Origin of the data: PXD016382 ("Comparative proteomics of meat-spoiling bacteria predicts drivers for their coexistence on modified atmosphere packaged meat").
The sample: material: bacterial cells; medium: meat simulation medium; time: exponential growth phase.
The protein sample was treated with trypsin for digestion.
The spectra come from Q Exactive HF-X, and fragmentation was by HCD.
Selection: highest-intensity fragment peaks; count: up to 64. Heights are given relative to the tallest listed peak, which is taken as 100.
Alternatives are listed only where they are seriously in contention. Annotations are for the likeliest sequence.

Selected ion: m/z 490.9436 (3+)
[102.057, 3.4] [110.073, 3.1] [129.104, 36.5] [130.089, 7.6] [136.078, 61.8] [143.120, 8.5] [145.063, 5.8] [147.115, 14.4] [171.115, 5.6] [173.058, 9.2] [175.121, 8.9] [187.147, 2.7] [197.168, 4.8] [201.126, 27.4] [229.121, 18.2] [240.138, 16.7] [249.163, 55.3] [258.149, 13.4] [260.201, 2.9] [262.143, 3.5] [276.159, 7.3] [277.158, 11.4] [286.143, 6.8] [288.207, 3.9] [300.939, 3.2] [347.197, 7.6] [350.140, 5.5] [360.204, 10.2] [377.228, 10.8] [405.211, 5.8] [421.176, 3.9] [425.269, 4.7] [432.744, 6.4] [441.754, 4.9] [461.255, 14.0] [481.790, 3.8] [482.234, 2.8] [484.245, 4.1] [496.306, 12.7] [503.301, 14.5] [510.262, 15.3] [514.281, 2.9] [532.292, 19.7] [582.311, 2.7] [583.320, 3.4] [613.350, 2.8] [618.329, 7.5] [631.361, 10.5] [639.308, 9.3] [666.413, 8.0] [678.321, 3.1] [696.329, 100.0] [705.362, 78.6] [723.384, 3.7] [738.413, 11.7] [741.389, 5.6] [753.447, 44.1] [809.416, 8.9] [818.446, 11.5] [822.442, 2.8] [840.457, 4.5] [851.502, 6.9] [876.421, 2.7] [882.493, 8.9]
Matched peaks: {"y6+": 532.29, "b2-H2O+": 240.14, "y5+": 461.26, "b2+": 258.15, "y7+": 631.36, "y4+": 360.20, "y1+": 175.12, "b5++": 286.14, "b7+": 741.39, "b8+": 840.46, "a1+": 102.06, "y6-H2O+": 514.28, "b8-H2O+": 822.44, "y7-H2O+": 613.35}
Proposed peptide: EKPSEGIVVATGAGR (almost certain)
PTMs: none; Calculated mass: 1469.7838 Da; Precursor error: +17.1 ppm; Explained intensity: 15%; Order taken from the database: E1-K2, P3-E5, G6-I7, G12-G14
Likely interfering peptide: DGLGEYAEK, 2+, precursor 491.24. Ions: y1+ 147.12, b2+ 173.06, y2+ 276.16, y3+ 347.20, y4+ 510.26, y5+ 639.31, y6+ 696.33, y7+ 809.42